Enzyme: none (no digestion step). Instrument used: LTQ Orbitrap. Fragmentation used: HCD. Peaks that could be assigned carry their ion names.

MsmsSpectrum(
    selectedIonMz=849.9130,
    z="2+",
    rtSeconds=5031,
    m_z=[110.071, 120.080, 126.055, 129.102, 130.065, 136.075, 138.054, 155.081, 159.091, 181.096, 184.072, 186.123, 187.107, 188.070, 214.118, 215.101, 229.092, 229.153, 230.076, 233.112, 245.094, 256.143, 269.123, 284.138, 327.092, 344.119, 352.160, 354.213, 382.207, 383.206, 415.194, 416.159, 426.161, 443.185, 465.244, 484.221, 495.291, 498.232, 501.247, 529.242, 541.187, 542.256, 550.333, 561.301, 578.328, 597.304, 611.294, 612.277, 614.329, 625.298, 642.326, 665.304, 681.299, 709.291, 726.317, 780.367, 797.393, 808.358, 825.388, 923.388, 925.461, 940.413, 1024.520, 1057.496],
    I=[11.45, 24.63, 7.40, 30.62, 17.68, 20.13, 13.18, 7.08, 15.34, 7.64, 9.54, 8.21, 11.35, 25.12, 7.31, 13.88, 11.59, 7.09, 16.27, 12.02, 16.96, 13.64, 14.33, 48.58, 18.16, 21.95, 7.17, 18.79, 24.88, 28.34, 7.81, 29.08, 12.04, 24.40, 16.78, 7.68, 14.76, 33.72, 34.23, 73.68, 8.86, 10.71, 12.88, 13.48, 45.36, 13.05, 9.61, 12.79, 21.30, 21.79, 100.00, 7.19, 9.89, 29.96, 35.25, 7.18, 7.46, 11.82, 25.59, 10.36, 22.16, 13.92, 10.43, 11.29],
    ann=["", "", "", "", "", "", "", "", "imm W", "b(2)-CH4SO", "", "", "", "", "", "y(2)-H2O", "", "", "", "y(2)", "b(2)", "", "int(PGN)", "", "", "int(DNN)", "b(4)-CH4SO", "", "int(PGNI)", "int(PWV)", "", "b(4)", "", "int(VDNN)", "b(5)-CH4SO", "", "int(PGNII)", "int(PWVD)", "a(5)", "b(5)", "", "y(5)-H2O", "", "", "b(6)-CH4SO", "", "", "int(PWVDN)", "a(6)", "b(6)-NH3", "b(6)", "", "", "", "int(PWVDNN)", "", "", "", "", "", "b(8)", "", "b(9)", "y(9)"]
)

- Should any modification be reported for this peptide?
  Yes. What should be reported: oxidation on M1.

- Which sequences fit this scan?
  M[+15.9949]PGNIIPWVDNNVDV
ID confidence: probable

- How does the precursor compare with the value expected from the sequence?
  Calculation gives m/z 849.9114, hence an error of +1.8 ppm.

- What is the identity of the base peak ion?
  For m/z 642.326, the assignment is b(6): the first 6 residues (MPGNII), charge 1+.